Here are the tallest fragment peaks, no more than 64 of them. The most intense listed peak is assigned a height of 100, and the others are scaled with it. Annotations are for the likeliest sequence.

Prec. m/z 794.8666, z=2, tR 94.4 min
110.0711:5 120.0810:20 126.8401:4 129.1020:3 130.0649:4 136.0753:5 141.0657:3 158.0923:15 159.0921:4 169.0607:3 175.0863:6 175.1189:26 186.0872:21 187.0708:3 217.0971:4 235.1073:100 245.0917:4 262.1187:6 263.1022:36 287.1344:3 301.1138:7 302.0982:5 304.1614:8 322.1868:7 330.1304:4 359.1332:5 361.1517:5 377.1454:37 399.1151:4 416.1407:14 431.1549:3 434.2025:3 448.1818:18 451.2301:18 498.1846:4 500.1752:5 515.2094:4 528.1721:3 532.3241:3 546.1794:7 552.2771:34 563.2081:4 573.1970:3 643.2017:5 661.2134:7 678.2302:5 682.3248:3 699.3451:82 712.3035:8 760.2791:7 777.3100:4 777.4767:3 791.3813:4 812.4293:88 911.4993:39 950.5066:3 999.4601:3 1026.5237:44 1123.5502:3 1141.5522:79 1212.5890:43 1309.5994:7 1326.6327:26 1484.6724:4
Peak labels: 120.0810 [imm F] | 158.0923 [y1-NH3] | 175.1189 [y1] | 186.0872 [internal NA] | 187.0708 [internal AD] | 235.1073 [a2] | 245.0917 [b2-H2O] | 262.1187 [internal FN] | 263.1022 [b2] | 287.1344 [y2-NH3] | 301.1138 [internal NAD] | 302.0982 [internal ADD] | 304.1614 [y2] | 330.1304 [internal DDV] | 359.1332 [b3-H2O] | 377.1454 [b3] | 416.1407 [internal NADD] | 431.1549 [b4-NH3] | 434.2025 [y3-NH3] | 448.1818 [b4] | 451.2301 [y3] | 546.1794 [b5-NH3] | 552.2771 [y4] | 563.2081 [b5] | 661.2134 [b6-NH3] | 678.2302 [b6] | 682.3248 [y5-NH3] | 699.3451 [y5] | 760.2791 [b7-NH3] | 777.3100 [b7] | 812.4293 [y6] | 911.4993 [y7] | 1026.5237 [y8] | 1123.5502 [y9-H2O] | 1141.5522 [y9] | 1212.5890 [y10] | 1309.5994 [y11-NH3] | 1326.6327 [y11]
Suggested sequence: DFNADDVIFTFER (almost certain)
Mods: none
Chemical formula: C72H101N17O24
Monoisotopic mass: 1587.7205 Da
Precursor mass error: -1.2 ppm
Organism: Paracoccus denitrificans
Precursor neutral mass: 1587.719 Da
Stretches of unproven order: D1-F2

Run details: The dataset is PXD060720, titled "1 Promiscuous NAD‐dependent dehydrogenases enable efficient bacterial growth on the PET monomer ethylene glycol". Sample: Paracoccus denitrificans SD1. Protein digestion was performed with trypsin. Acquisition details: instrument Orbitrap Exploris 480, fragmentation HCD.